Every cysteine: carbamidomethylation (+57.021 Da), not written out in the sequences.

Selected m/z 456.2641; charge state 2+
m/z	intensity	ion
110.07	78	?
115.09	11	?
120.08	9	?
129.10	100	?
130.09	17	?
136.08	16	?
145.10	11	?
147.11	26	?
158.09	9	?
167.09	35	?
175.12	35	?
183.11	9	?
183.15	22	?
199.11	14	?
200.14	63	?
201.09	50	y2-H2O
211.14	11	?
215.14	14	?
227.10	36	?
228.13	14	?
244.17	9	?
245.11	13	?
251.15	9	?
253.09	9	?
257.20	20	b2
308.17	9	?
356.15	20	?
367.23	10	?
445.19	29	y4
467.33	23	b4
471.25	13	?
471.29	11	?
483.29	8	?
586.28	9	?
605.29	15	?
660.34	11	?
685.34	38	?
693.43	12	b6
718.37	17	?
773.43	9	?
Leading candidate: KKPIPEEA
Confidence: 0.65
Measured neutral mass: 910.514 Da

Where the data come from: Protease for the digest: trypsin. Recorded with HCD fragmentation (instrument: Orbitrap Exploris 480).